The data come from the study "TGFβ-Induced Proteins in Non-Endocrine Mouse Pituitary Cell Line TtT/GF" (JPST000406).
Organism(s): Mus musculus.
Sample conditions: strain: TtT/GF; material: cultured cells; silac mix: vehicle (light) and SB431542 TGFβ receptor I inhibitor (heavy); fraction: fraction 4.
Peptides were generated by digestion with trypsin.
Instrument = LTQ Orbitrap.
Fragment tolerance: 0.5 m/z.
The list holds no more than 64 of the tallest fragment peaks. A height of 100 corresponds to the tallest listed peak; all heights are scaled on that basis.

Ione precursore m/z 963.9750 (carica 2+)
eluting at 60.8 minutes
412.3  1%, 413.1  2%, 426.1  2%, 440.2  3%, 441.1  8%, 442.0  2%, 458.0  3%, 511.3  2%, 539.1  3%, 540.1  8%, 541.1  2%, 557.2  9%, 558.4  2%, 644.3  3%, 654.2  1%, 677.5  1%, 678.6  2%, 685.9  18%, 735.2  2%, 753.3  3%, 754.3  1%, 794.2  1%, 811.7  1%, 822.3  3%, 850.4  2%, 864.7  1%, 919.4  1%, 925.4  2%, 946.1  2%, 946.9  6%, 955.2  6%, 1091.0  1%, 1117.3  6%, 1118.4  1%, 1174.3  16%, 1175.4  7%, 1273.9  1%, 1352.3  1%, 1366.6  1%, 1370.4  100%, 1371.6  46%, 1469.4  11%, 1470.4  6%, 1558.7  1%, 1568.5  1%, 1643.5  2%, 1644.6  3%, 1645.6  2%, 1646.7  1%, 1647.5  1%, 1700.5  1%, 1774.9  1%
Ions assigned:
644.3,y5
1117.3,y9
1174.3,y10 +G
1370.4,y12 +PV
685.9,y12^2
1469.4,y13 +V
850.4,y15^2 +MV
458.0,b4
557.2,b5 +V
753.3,b7 +PV
440.2,b4-18
441.1,b4-17
539.1,b5-18
540.1,b5-17
442.0,b4-17 13C
541.1,b5-17 13C
558.4,b5 13C
754.3,b7 13C
1118.4,y9 13C
1175.4,y10 13C
1371.6,y12 13C
1470.4,y13 13C
Top candidate: QVMVVPVGPTC[Carbamidomethyl]DEYAQK[Label:13C(6)] - 99%
Modified residues: carbamidomethylation on C11 and a heavy SILAC label on K17
Formula: C77[13C]6H133N21O27S2
Calculated monoisotopic mass: 1925.9322 Da
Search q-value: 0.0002
Protein: Threonine--tRNA ligase 1, cytoplasmic (Tars1, Q9D0R2)
Position in protein: 619-635
Species: Mus musculus
Precursor neutral mass: 1925.935 Da